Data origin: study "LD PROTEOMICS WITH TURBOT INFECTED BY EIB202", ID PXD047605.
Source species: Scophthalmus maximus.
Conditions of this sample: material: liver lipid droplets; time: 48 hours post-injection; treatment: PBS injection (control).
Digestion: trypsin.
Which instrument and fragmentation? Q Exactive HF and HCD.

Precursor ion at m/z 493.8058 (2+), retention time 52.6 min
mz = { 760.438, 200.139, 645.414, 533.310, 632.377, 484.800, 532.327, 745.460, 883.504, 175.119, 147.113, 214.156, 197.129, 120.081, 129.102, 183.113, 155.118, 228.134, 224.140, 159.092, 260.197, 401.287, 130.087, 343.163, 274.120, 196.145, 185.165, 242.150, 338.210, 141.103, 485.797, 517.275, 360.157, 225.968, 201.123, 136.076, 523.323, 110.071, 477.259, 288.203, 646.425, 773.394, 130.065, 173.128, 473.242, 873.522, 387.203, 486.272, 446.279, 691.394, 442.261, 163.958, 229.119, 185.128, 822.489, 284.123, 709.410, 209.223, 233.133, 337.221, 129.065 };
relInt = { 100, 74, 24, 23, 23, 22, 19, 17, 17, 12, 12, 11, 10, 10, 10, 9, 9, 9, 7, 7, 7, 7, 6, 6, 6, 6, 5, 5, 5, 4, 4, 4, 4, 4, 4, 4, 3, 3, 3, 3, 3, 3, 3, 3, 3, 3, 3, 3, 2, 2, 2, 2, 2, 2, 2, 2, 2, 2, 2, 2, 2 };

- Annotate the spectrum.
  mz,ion
147.11,y1 +K
260.20,y2 +I
446.28,y3 +W
533.31,y4 +S
632.38,y5 +V
745.46,y6 +I
242.15,b2 +QL
129.10,y1-H2O
130.09,y1-NH3
224.14,b2-H2O
337.22,b3-H2O
338.21,b3-NH3
523.32,b5-H2O
709.41,b6-H2O
822.49,b7-H2O
214.16,a2
484.80,precursor-H2O^2
387.20,internal SWI
486.27,internal IVSW
159.09,immonium W

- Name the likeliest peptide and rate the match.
  QLIVSWIK (firm, 99%)
Probable co-eluting peptide: NIDIMIIR (2+, m/z 494.29): y1 175.12, b2 228.13, y2 288.20, b3 343.16, y3 401.29, y4 532.33, y5 645.41, y6 760.44, y7 873.52